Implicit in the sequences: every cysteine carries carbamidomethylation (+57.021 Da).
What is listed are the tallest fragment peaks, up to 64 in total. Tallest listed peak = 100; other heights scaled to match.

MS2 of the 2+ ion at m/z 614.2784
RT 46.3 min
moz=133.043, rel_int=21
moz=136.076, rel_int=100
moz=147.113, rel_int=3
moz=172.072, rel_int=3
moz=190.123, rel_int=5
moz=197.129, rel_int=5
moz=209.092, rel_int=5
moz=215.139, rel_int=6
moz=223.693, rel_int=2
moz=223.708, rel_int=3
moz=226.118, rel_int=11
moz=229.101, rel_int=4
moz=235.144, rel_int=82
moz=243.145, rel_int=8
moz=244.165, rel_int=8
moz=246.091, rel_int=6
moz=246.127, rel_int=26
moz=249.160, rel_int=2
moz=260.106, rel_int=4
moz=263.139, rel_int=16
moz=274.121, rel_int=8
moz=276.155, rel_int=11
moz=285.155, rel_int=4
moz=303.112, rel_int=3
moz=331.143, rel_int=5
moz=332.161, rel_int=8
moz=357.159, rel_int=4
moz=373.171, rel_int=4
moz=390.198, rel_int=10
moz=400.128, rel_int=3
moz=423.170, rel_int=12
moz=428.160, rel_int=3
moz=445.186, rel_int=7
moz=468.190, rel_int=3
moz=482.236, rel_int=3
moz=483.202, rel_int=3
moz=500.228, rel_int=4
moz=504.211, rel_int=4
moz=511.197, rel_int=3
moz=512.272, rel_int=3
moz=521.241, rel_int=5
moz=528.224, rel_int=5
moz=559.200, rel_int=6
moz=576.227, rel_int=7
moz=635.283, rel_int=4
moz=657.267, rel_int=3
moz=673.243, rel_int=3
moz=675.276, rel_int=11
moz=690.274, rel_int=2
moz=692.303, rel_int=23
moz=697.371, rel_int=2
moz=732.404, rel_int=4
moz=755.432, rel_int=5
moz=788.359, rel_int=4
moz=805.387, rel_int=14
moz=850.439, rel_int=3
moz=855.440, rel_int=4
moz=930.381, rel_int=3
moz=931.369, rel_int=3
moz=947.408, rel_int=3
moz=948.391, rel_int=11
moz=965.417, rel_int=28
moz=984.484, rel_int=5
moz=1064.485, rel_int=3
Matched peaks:
133.043  Imm-C(cam)
136.076  Imm-Y
172.072  int. GN
235.144  a2+
243.145  int. NK
246.091  int. NM
246.127  int. CL-CO
260.106  int. VC
263.139  b2+
274.121  int. CL
276.155  y2+
285.155  int. LGN
303.112  int. GNM
331.143  int. CLG
373.171  y3-NH3+
390.198  y3+
423.170  b3+
445.186  int. CLGN
504.211  y4-NH3+
521.241  y4+
635.283  y5+
675.276  y6-NH3+
692.303  y6+
788.359  y7-NH3+
805.387  y7+
947.408  y8-H2O+
948.391  y8-NH3+
965.417  y8+
1064.485  y9+
Rank 1: YVCLGNMNKE
Match probability: 99%
Mods: only the fixed ones; Error: -0.1 ppm; Bond coverage: 8 of 9; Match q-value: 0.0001; Taxon: Cajanus cajan; Measured neutral mass: 1226.542 Da

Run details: Sample species: Cajanus cajan. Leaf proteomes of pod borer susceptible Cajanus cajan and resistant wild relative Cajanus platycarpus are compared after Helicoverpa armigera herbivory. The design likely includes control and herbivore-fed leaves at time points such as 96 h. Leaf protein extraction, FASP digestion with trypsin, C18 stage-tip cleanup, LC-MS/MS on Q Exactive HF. Conditions of this sample: material: leaf. The digesting enzyme was trypsin. Mass spectrometer used: Q Exactive HF.